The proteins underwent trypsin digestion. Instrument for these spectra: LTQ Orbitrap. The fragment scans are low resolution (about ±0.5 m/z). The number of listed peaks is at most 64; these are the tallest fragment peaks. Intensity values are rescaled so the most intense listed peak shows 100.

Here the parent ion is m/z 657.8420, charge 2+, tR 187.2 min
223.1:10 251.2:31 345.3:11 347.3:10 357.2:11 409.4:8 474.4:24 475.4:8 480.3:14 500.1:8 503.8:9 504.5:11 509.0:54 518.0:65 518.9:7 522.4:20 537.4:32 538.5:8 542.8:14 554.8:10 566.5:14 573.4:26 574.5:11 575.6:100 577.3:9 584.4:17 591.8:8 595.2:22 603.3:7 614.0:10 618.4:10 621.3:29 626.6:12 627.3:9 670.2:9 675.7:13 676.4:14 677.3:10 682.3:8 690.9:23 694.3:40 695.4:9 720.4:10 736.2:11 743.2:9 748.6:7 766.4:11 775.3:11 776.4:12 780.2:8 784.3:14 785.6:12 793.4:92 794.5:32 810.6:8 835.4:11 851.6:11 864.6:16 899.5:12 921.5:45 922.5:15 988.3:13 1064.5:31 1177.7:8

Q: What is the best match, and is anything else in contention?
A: HLNDDVVKIDF (prob. 99%)

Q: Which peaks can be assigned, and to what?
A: 223.1 (a2) | 251.2 (b2) | 409.4 (y7-H2O 2+) | 480.3 (b4) | 518.0 (b9 2+) | 522.4 (y4) | 575.6 (b10 2+) | 595.2 (b5) | 603.3 (y5-H2O) | 621.3 (y5) | 694.3 (b6) | 695.4 (b6 13C) | 720.4 (y6) | 775.3 (b7-H2O) | 776.4 (b7-NH3) | 793.4 (b7) | 794.5 (b7 13C) | 835.4 (y7) | 921.5 (b8) | 922.5 (b8 13C) | 1064.5 (y9) | 1177.7 (y10)

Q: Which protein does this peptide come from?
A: Caveolin-1 (CAV1, Q03135), residues 58 to 68.

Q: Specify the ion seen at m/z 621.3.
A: Peak m/z 621.3 -> y5: the last 5 residues (VKIDF), charge 1+.